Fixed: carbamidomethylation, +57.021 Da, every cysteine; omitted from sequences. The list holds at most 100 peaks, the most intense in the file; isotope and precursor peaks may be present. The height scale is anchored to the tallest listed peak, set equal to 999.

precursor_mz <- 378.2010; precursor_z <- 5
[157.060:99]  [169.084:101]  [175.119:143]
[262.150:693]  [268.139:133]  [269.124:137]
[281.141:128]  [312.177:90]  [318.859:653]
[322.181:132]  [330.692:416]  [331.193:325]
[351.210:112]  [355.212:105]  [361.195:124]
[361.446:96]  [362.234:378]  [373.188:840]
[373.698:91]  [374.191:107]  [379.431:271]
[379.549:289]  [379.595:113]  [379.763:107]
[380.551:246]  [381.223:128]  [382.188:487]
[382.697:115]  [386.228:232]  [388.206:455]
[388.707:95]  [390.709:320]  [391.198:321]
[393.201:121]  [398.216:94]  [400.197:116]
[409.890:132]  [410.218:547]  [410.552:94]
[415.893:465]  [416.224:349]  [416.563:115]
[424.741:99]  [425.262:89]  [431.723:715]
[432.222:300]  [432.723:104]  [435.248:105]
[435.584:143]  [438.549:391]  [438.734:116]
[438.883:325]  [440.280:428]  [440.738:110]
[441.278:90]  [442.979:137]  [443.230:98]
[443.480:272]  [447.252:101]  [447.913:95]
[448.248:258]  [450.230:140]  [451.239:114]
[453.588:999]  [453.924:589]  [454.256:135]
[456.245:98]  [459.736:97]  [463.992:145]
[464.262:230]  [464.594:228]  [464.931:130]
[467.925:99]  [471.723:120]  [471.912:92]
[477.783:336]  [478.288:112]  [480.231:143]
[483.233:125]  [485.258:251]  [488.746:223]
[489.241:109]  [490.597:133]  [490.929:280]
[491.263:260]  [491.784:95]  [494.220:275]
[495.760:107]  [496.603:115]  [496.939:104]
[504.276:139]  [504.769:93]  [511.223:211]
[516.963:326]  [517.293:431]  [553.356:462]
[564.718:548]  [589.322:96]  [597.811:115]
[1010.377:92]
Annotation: 175.119 [y1]; 262.150 [y2]; 391.198 [y3]; 504.276 [y4]; 330.692 [y5++]; 388.206 [y6++]; 431.723 [y7++]; 488.746 [y8++]; 415.893 [y10+++]; 453.588 [y11+++]; 496.603 [y12+++]; 400.197 [b3]; 373.188 [y3-H2O]; 322.181 [y5-NH3++]; 480.231 [y8-NH3++]; 268.139 [b2-H2O]; 269.124 [b2-NH3]; 382.188 [b3-H2O]; 511.223 [b4-H2O]; 390.709 [b6-H2O++]; 447.252 [b7-H2O++]; 504.769 [b8-NH3++]; 331.193 [y5++ isotope]; 374.191 [y3-H2O isotope]; 388.707 [y6++ isotope]; 416.224 [y10+++ isotope]; 416.563 [y10+++ 2nd isotope]; 432.222 [y7++ isotope]; 432.723 [y7++ 2nd isotope]; 453.924 [y11+++ isotope]; 454.256 [y11+++ 2nd isotope]; 496.939 [y12+++ isotope]
Proposed sequence: ERNELRLNSDRLESR (confidence 99%)
Mods: none | Elemental formula: C75H131N29O28 | Monoisotopic mass: 1885.9718 Da | Precursor mass error: -1.7 ppm | Matched intensity: 43% | Bond coverage: 11 of 14 | Source protein: Unconventional myosin-XVIIIa (MYO18A, Q92614) | Species: Homo sapiens | Neutral mass: 1885.969 Da | Stretches of unproven order: E1-N3, R6-L7

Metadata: Organism(s): Homo sapiens. Sample details: strain: NB4; material: cells; medium: RPMI-1640; method: label-free nanoLC-MS/MS, Q Exactive, Top10 HCD. The proteins had been digested by trypsin. Fragmentation by HCD.